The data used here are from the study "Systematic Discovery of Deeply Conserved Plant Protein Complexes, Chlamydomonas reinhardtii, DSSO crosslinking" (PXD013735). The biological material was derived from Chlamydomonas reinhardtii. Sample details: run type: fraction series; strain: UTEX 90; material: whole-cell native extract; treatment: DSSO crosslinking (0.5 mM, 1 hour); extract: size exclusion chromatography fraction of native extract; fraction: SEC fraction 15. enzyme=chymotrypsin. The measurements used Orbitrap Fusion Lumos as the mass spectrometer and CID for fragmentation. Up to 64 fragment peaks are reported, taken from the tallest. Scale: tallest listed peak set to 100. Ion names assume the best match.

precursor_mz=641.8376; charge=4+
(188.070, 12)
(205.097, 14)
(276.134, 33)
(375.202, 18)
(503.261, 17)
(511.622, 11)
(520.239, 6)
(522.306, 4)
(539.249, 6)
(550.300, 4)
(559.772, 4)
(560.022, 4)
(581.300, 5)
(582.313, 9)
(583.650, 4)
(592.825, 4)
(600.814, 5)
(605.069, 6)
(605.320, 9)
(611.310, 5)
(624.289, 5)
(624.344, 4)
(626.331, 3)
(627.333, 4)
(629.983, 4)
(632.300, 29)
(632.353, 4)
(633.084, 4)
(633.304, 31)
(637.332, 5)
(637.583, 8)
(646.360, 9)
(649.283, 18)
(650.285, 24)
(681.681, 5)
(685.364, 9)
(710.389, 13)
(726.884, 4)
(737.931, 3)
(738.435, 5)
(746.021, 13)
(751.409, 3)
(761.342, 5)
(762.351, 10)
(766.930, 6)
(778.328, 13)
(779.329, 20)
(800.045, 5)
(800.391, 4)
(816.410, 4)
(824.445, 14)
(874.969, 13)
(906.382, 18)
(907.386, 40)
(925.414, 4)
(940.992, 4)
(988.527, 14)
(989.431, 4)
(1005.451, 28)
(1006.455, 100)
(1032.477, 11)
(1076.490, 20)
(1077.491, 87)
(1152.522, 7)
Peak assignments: {"y_4": 522.306, "y_5": 637.332, "y_9++": 582.313, "y_10++": 646.360, "y_11++": 710.389, "y_12++": 766.930, "y_12+++": 511.622, "y_13++": 824.445, "y_14++": 874.969, "y_14+++": 583.650, "y_15+++": 627.333, "b_6": 685.364, "b_7": 816.410, "b_9": 1032.477, "b_17+++": 681.681, "parent-NH3++++": 637.583}
Suggested sequence: ALRESQMTDIQKQIREDVTRF
Confidence: 0.90
Also possible: nothing close
Chemical formula: C108H182N34O36S
Monoisotopic mass: 2563.3177 Da
Bond coverage: 9 of 20
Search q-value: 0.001
Protein match: Thylakoid membrane protein (CHLRE_16g665250v5, A8JF87)
Order taken from the database: A1-Q6, Q13-E16, V18-F21